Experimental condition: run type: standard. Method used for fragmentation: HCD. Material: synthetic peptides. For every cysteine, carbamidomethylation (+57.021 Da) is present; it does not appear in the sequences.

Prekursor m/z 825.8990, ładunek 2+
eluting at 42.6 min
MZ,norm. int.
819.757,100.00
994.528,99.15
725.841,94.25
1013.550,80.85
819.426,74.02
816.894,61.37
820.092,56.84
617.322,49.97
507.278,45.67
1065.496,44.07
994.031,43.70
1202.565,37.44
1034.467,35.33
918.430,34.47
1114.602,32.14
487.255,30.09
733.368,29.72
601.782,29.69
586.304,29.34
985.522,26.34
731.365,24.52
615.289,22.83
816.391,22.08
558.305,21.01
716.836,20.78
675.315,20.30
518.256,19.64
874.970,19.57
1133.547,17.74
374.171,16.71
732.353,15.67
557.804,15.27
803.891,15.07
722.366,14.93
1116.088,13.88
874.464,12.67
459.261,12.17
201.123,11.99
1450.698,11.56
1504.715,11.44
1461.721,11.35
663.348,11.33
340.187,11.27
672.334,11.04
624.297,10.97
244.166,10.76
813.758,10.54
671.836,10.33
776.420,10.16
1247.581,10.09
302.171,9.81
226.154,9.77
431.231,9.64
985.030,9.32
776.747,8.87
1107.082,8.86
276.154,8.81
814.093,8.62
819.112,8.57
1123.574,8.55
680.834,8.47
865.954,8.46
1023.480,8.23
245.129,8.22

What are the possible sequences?
TVTFHFWDVGGQEK
Estimated probability: 0.99

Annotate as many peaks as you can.
- y2, 276.154
- y5, 518.256
- y6, 617.322
- y7, 732.353
- y8, 918.430
- y9, 1065.496
- y10, 1202.565
- y10^2, 601.782
- y11^2, 675.315
- y12^2, 725.841
- b2, 201.123
- b3, 302.171
- b5, 586.304
- b6, 733.368
- b8, 1034.467
- b9, 1133.547
- b11, 1247.581
- b11^2, 624.297
- y12-18^2, 716.836
- b4-18, 431.231
- b11-18^2, 615.289
- a5, 558.305
- parent-18^2, 816.894

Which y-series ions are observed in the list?
y2, y5, y6, y7, y8, y9, y10, y11 and y12.

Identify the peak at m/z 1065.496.
m/z 1065.496, ion y9, the last 9 residues (FWDVGGQEK), charge 1+.